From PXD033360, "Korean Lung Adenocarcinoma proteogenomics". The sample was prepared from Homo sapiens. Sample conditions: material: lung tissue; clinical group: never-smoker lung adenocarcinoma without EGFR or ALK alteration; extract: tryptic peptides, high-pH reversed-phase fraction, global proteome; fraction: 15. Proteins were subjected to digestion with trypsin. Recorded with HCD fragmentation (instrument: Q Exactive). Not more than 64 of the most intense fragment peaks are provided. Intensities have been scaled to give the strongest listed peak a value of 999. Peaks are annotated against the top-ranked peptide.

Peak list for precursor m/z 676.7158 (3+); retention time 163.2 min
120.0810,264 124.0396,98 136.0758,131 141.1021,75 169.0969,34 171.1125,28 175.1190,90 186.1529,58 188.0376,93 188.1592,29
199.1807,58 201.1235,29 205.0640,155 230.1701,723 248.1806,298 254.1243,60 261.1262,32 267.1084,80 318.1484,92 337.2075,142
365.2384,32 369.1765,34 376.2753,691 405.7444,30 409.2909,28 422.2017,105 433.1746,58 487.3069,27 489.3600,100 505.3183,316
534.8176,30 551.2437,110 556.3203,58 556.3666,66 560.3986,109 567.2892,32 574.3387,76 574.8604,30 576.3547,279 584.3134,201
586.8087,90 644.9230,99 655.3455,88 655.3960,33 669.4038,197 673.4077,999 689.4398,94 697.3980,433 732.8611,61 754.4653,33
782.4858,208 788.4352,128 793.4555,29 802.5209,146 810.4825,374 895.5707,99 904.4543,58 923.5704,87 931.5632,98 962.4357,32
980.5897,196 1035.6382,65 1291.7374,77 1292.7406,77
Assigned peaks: internal PA-CO 141.1021, internal PA 169.0969, internal LG 171.1125, internal GM[Oxidation] 205.0640, whole tag 230.1701, b2-NH3 254.1243, internal M[Oxidation]L 261.1262, internal LGM[Oxidation] 318.1484, y4^2+ 337.2075, y1 376.2753, b7^2+ 405.7444, internal GM[Oxidation]LD 433.1746, y2-H2O 487.3069, y2 505.3183, a5 556.3203, b5-NH3 567.2892, y3 576.3547, b5 584.3134, y4-H2O 655.3960, a6 669.4038, y4 673.4077, b6 697.3980, a7 782.4858, y5 788.4352, b7-NH3 793.4555, b7 810.4825, a8 895.5707, b8 923.5704, b9 980.5897, b12-CH4SO 1291.7374, b12-CH4SO isotope 1292.7406
Peptide call: NRELAILLGM[Oxidation]LDPAEK[TMT6plex]
Confidence: secure, 99%
PTMs: oxidation on M10 and a TMT 6/10/11-plex tag on K16 | Matched intensity: 68% | Bond coverage: 10 of 15 | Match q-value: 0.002 | Precursor neutral mass: 2027.126 Da